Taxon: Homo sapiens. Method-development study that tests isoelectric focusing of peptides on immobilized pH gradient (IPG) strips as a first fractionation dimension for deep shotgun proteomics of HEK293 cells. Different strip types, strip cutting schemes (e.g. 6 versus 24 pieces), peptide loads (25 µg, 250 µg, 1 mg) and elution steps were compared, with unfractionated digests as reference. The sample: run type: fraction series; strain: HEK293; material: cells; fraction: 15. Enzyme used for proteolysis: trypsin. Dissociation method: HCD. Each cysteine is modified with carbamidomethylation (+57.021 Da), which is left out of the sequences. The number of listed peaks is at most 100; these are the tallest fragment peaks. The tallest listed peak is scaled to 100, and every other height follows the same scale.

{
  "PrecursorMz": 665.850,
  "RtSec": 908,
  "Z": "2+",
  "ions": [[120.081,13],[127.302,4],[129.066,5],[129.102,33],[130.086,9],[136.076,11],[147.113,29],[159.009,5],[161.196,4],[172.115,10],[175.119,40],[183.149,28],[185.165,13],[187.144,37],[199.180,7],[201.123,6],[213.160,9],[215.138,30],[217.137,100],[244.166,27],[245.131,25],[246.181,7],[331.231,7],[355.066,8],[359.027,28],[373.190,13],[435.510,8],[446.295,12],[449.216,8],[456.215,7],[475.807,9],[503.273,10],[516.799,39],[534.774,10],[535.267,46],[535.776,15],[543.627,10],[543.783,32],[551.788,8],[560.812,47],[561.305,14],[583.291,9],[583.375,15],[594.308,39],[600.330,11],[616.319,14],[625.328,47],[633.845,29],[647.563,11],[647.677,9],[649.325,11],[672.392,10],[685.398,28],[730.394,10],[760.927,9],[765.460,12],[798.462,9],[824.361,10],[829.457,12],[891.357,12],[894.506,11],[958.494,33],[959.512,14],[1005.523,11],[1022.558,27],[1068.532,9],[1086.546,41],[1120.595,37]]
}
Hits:
1. MIQEVM[Oxidation]HSLVK [99%]
Modifications: oxidation on M6; Calculated mass: 1329.6785 Da; From protein: Exocyst complex component 2 (EXOC2, Q96KP1); Order taken from the database: M6-H7, S8-L9
Identified fragments: a2 217.14 | y9-17^2 535.27 | y9 1086.55 | y1-18 129.10 | y8 958.49 | y9^2 543.78 | y1 147.11 | prec-64^2 633.85 | y9-64 1022.56 | b2 245.13 | b3 373.19 | y7-64 765.46 | y4 446.30 | y7 829.46 | y10^2 600.33 | y8-64 894.51 | y6 730.39 | y9-18^2 534.77 | y1-17 130.09 | b5-18 583.29 | y9-18 1068.53 | y2 246.18